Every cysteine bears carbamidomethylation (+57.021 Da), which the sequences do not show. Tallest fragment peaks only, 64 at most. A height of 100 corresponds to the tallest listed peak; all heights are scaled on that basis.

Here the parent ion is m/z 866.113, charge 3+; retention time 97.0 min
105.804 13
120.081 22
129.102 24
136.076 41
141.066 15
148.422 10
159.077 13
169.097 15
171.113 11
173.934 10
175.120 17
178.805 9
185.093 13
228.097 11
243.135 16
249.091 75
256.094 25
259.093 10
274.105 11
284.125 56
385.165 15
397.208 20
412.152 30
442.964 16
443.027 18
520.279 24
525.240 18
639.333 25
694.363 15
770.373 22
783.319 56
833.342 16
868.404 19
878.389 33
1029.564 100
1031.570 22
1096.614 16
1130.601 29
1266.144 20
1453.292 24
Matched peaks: y1-H2O = 129.102, immonium Y = 136.076, int. GT-H2O = 141.066, int. GT = 159.077, int. PA = 169.097, int. LG = 171.113, b2-CH4SO = 185.093, int. LE = 243.135, b2 = 249.091, int. GTD-H2O = 256.094, int. EE = 259.093, int. GTD = 274.105, int. PAD = 284.125, int. PADL = 397.208, b3 = 412.152, y4 = 520.279, b4 = 525.240, int. PADLIE = 639.333, b6 = 783.319, b7-H2O = 878.389, y9 = 1029.564, y10 = 1130.601
Top candidate: M(ox)TYLEELLGTDALTPADLIEMIK [90%]
Calculated monoisotopic mass: 2595.3063 Da | Explained intensity: 69% | Backbone bonds with an ion: 7 of 22 | Measured neutral mass: 2595.317 Da | Order taken from the database: M1-T2, L7-L13, P15-I19, E20-K23

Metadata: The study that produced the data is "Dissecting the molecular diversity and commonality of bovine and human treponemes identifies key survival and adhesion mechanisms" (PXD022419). Sample conditions: material: cell pellet. Protein digestion was performed with trypsin. Spectra were acquired on Q Exactive.